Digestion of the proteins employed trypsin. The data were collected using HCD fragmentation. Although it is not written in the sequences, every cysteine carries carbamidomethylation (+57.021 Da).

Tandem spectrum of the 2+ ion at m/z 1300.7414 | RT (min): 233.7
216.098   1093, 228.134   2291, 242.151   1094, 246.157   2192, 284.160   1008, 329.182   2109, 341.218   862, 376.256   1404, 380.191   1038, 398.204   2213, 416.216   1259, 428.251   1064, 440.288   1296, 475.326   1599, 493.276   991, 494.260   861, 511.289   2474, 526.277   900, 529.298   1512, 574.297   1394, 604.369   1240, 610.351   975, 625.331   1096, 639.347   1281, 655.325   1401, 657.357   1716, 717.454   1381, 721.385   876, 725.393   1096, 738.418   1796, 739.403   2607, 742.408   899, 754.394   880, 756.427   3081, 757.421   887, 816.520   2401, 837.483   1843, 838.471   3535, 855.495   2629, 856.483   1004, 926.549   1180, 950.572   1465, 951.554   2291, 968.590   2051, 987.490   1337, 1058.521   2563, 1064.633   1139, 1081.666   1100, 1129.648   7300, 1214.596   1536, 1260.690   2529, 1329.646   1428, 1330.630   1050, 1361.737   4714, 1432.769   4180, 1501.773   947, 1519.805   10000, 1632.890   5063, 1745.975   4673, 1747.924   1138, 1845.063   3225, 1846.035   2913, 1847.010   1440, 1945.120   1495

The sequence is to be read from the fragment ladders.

Taking the precursor at m/z 1300.7414 with its charge of 2+, we get a neutral mass of 2599.468 Da.

y ions: C-terminus first, starting mass water plus a proton (19.018):
y(n) 376.256: +357.238 = an unassigned stretch
y(n) 475.326: +99.070 = V
y(n) 604.369: +129.043 = E
y(n) 717.454: +113.085 = L/I
y(n) 816.520: +99.066 = V
y(n) 1129.648: +313.128 = an unassigned stretch
y(n) 1260.690: +131.042 = M
y(n) 1361.737: +101.047 = T
y(n) 1432.769: +71.032 = A
y(n) 1519.805: +87.036 = S
y(n) 1632.890: +113.085 = L/I
y(n) 1745.975: +113.085 = L/I
Subtract the last y ion from the whole peptide (MH+): 854.50 = an unassigned stretch

In the b series, reading runs from the N-terminus and begins at a proton (1.007):
b2 228.134: +227.127 = a gap that could be A + R, or L/I + N, or Q + V
b3 329.182: +101.048 = T
b4 416.216: +87.034 = S
b5 529.298: +113.082 = L/I
b6 657.357: +128.059 = Q
b7 756.427: +99.070 = V
b8 855.495: +99.068 = V
b10 1081.666: +226.171 = tentatively L/I + L/I

Combined: [gap 227.127]TSLQVVLLSATM[gap 313.128]VLEV[gap 357.238]. These steps give only the mass of each gap. Any L could be I.

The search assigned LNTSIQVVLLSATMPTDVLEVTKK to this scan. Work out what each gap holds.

- LN: calculated 227.127, observed 227.127
- PTD: calculated 313.127, observed 313.128
- TKK: calculated 357.238, observed 357.238
Total: 2599.451 Da calculated, 2599.468 Da from the precursor.

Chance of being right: 0.99
Fragment annotation:
y_3 376.256
y_4 475.326
y_5 604.369
y_6 717.454
y_7 816.520
y_10 1129.648
y_11 1260.690
y_12 1361.737
y_13 1432.769
y_14 1519.805
y_15 1632.890
y_16 1745.975
b_2 228.134
b_3 329.182
b_4 416.216
b_5 529.298
b_6 657.357
b_7 756.427
b_8 855.495
b_10 1081.666
b_4-H2O 398.204
b_5-H2O 511.289
b_6-H2O 639.347
b_7-H2O 738.418
b_7-NH3 739.403
b_8-H2O 837.483
b_8-NH3 838.471
b_9-H2O 950.572
b_9-NH3 951.554
b_10-NH3 1064.633
int. NT 216.098
int. IQ 242.151
int. IQV 341.218
int. SIQV 428.251
int. IQVV 440.288